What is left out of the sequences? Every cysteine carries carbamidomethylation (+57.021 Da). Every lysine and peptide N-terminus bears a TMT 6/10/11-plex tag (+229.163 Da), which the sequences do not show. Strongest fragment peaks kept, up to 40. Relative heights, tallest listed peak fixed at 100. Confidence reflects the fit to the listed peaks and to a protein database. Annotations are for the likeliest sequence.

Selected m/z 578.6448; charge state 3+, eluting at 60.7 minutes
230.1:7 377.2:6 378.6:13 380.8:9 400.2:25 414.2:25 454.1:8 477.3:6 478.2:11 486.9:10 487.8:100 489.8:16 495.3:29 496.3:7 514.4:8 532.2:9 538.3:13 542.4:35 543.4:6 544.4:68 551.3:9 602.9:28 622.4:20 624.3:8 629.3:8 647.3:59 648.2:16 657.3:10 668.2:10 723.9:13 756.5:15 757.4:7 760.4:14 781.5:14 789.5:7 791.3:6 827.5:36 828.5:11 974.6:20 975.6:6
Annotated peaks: 400.2 y4, 647.3 y6, 760.4 y7, 380.8 y7²⁺, 454.1 y8²⁺, 489.8 y9²⁺, 657.3 b5, 756.5 b6, 827.5 b7, 414.2 b7²⁺, 974.6 b8, 487.8 b8²⁺, 544.4 b9²⁺, 624.3 b10²⁺, 668.2 b11²⁺, 629.3 y6-H2O, 648.2 y6 13C, 757.4 b6 13C, 828.5 b7 13C, 975.6 b8 13C
Shortlist: {"VVGDGVAFLCSPAGR": "99%"}
Mods: only the fixed ones; Precursor mass error: -0.4 ppm; Intensity explained: 65%; Bonds covered: 7 of 14; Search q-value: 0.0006; Species: Pelagomonas calceolata

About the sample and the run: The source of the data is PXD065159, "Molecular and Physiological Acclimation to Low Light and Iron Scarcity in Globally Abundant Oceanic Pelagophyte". Source organism: Pelagomonas calceolata. The sample: strain: CCMP1756; material: cells; medium: Aquil synthetic seawater; mixed conditions: iron replete, deplete and resupply at high and low light, day and night, plus pooled reference; fraction: 4. Proteins were subjected to digestion with trypsin. Acquired on LTQ Orbitrap Velos with CID. Low-resolution MS/MS; allow 0.5 m/z on fragment masses.